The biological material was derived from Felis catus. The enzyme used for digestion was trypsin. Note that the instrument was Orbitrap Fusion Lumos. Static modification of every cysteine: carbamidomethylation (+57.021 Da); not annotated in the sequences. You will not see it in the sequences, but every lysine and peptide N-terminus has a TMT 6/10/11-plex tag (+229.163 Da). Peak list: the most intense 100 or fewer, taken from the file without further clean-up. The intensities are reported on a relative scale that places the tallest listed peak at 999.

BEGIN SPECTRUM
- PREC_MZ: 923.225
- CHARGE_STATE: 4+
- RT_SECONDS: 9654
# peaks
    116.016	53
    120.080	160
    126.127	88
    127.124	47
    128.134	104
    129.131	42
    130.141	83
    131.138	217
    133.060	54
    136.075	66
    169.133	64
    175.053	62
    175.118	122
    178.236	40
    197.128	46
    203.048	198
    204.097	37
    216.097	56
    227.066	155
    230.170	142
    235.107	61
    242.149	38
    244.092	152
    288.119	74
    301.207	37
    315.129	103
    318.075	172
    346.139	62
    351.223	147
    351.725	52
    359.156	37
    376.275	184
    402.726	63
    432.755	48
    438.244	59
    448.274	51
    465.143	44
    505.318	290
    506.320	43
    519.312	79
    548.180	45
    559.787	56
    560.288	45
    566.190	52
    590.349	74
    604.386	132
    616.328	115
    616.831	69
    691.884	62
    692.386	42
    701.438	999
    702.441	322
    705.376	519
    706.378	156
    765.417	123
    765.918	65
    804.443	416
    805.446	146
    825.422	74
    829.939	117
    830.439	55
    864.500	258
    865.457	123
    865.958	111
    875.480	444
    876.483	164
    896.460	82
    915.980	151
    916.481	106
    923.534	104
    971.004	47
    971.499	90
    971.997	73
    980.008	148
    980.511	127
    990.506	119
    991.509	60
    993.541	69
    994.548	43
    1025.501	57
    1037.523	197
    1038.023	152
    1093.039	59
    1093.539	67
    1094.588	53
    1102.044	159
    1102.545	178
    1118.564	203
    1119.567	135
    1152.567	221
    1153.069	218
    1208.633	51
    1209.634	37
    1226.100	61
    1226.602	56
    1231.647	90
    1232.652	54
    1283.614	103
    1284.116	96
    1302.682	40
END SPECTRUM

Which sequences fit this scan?
AFAADVAN(deam)QLATDAVQIFGGSGFNTEYPVEK (0.98)

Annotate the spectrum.
m/z 120.080: F immonium
m/z 126.127: tag reporter
m/z 127.124: tag reporter
m/z 128.134: tag reporter
m/z 129.131: tag reporter
m/z 130.141: tag reporter
m/z 131.138: tag reporter
m/z 136.075: Y immonium
m/z 169.133: internal PV-28
m/z 197.128: internal PV
m/z 216.097: internal NT
m/z 230.170: cleaved tag
m/z 242.149: internal QL
m/z 244.092: internal N(deam)Q
m/z 288.119: internal ATD
m/z 301.207: b1
m/z 315.129: internal AN(deam)Q
m/z 351.223: y4^2
m/z 351.725: y4^2 M+1
m/z 359.156: internal ATDA
m/z 376.275: y1
m/z 432.755: y5^2
m/z 448.274: b2
m/z 505.318: y2
m/z 506.320: y2 M+1
m/z 519.312: b3
m/z 590.349: b4
m/z 604.386: y3
m/z 701.438: y4
m/z 702.441: y4 M+1
m/z 705.376: b5
m/z 706.378: b5 M+1
m/z 804.443: b6
m/z 805.446: b6 M+1
m/z 864.500: y5
m/z 875.480: b7
m/z 876.483: b7 M+1
m/z 990.506: b8
m/z 991.509: b8 M+1
m/z 993.541: y6
m/z 994.548: y6 M+1
m/z 1094.588: y7
m/z 1118.564: b9
m/z 1119.567: b9 M+1
m/z 1208.633: y8
m/z 1209.634: y8 M+1
m/z 1231.647: b10
m/z 1232.652: b10 M+1
m/z 1302.682: b11

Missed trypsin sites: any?
Zero missed sites.

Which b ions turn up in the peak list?
b1, b2, b3, b4, b5, b6, b7, b8, b9, b10 and b11.